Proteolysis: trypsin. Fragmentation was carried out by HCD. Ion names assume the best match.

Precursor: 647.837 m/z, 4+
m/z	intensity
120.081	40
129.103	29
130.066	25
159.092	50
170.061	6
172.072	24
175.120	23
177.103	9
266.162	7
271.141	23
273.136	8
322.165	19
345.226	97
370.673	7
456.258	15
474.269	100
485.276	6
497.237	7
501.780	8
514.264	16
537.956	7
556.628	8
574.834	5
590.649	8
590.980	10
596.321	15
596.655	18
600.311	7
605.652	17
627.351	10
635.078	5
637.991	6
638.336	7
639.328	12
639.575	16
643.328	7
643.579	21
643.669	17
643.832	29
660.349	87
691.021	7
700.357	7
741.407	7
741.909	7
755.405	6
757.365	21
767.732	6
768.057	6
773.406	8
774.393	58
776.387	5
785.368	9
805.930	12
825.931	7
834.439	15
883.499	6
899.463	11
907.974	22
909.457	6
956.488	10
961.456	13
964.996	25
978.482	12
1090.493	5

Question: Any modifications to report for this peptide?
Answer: No reportable modification.

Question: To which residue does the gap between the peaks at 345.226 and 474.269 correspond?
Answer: Observed difference: 129.043. Matching residue: glutamate (E). Residue mass: 129.043.

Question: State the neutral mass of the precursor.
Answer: 2587.319 Da [(m/z − 1.00728) × 4].

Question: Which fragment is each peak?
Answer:
y4: 474.269
y3: 345.226
y5: 660.349
y6: 774.393
immonium W: 159.092
immonium F: 120.081
precursor-NH3^4 isotope: 643.832
b16^2: 964.996
b2: 172.072
b3: 271.141
y1: 175.120
b15^2: 907.974
y6-NH3: 757.365
precursor-NH3^4: 643.579
y5-NH3^2: 322.165
b15^3: 605.652
b16^3: 643.669
b5: 514.264
y4-H2O: 456.258
b14^2: 834.439
y8-NH3: 961.456
y8: 978.482
b13^2: 805.930
b15-NH3^2: 899.463
b6: 627.351
b16-NH3^2: 956.488
b9-H2O^2: 501.780
b14^3: 556.628
y18^3: 773.406
b5-NH3: 497.237
b12^2 isotope: 741.909
b12^2: 741.407
precursor-H2O^4: 643.328
internal KH: 266.162
b14-NH3^2: 825.931
internal KDIQ: 485.276
b8: 883.499
b7: 755.405
y9-NH3: 1090.493
b10^2: 574.834

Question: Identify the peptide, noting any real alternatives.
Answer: NGVKDIQKHKWFEGFNWEGLR [almost certain]

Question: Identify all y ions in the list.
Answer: y1, y3, y4, y5, y6, y8 and y18.

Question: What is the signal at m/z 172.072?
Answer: The ion b2 accounts for m/z 172.072: the first 2 residues (NG), charge 1+.

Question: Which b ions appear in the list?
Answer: b2, b3, b5, b6, b7, b8, b10, b12, b13, b14, b15 and b16.